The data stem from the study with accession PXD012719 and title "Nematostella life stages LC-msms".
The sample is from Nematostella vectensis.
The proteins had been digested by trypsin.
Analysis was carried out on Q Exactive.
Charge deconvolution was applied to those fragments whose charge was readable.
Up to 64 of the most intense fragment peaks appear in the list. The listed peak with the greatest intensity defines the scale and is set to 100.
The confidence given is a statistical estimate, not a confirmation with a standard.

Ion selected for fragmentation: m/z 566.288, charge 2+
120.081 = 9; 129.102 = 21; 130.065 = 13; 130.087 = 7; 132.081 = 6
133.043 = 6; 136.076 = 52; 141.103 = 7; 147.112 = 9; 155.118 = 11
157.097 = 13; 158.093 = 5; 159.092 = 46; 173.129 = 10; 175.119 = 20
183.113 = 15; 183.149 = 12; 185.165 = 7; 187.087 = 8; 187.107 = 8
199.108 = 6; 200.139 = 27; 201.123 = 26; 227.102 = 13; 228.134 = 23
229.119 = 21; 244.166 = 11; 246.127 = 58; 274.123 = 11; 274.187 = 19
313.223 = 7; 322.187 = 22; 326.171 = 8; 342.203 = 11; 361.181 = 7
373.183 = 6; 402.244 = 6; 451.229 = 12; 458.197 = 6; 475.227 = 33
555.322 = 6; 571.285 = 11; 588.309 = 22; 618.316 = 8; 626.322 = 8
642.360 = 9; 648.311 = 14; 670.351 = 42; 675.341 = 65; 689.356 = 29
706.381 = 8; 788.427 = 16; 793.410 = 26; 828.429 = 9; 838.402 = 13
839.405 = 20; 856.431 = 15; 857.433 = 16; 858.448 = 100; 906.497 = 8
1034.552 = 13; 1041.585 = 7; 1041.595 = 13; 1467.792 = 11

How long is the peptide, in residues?
The peptide is 9 residues long.

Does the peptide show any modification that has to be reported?
Yes. Present: carbamidomethylation on C1.

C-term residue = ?
Arginine (R).

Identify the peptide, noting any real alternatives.
C[+57.0215]LPIQMDVR (strong)

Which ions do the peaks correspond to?
175.119 [y1], 274.187 [y2], 648.311 [y5], 858.448 [y7], 274.123 [b2], 158.093 [y1-NH3], 133.043 [a1], 246.127 [a2]

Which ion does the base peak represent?
m/z: 858.448 | Ion: y7 | Description: the last 7 residues (PIQMDVR), charge 1+

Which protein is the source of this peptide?
Peroxisomal 2,4-dienoyl-CoA reductase [(3E)-enoyl-CoA-producing] (NEMVEDRAFT_v1g219165, A7SXR1), residues 77 to 85.

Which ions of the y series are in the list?
y1, y2, y5 and y7.

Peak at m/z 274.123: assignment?
The ion b2 gives the peak at m/z 274.123; it corresponds to the first 2 residues (CL), charge 1+.